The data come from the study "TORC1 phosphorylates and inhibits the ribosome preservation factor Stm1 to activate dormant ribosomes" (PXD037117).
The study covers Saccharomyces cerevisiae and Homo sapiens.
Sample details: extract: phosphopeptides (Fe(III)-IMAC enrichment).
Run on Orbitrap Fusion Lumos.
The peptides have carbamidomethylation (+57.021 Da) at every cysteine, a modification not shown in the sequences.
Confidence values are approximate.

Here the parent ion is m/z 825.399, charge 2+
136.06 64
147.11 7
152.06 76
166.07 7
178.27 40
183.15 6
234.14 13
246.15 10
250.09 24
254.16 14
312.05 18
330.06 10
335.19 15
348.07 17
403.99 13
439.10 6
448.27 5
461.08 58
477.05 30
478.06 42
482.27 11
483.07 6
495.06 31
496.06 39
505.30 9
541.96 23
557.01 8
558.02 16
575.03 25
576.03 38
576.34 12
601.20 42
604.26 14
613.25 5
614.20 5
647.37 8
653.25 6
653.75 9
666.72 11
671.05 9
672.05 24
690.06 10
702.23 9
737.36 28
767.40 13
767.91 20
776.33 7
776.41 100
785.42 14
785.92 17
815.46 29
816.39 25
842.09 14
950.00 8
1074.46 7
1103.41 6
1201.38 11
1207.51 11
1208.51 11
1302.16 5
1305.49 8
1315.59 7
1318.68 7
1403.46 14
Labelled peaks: {"147.11": "y1 +K", "234.14": "y2 +S", "335.19": "y3 +T", "448.27": "y4 +L", "505.30": "y5 +G", "576.34": "y6 +A", "647.37": "y7 +A", "815.46": "y9 +PA", "254.16": "b2 +RP", "482.27": "b4 +LD", "1074.46": "b10", "1315.59": "b13 +AGL", "737.36": "b7-98", "1318.68": "b14-98", "776.41": "p-98^2", "816.39": "p-18^2"}
Suggested sequence: RPLDEGS(+79.97)PAAAGLTSK, 0.99
Modifications: phosphorylation on S7
Monoisotopic mass: 1648.7822 Da
Share of listed intensity explained: 24%
Bonds covered: 10 of 15
Neutral mass: 1648.783 Da